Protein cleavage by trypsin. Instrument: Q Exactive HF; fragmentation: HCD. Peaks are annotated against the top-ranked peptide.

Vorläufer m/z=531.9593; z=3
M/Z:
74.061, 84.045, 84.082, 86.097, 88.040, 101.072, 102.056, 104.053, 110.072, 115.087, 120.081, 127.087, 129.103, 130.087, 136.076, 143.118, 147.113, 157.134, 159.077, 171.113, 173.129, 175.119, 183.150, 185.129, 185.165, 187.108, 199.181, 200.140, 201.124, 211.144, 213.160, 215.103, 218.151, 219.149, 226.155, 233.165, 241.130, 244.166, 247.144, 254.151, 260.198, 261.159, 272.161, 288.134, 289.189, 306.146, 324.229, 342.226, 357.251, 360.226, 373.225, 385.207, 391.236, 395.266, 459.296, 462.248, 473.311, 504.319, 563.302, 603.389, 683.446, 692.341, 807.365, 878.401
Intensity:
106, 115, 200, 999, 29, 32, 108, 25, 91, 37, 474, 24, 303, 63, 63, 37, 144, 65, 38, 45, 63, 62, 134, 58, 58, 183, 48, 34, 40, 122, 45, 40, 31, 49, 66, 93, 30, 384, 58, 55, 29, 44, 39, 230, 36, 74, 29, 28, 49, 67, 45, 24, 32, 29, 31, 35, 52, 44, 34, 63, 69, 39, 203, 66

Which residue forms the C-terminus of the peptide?
K, lysine.

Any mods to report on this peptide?
No.

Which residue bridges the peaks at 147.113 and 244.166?
The interval measures 97.053 and matches proline (P), residue mass 97.053.

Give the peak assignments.
mz,ion
74.06,y1(2+)
84.05,imm(E-H2O)
84.08,imm(K-NH3)
86.10,imm(L/I)
88.04,imm(D)
102.06,imm(E)
120.08,imm(F)
129.10,y1-H2O
130.09,y1-NH3
147.11,y1
157.13,int AI-CO
183.15,int LP-CO
185.13,int AI
185.17,int IV-CO
211.14,int LP
213.16,int IV
219.15,int VF-CO
226.16,y2-H2O
233.17,int FL-CO
241.13,b2-NH3
244.17,y2
247.14,int VF
261.16,int FL
288.13,int GFT-H2O
306.15,int GFT
357.25,y3
462.25,b4
473.31,int IVFL
504.32,y4
563.30,b5
603.39,y5
692.34,b6
807.37,b7
878.40,b8

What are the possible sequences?
TRGFTEDAIVFLPK, 99%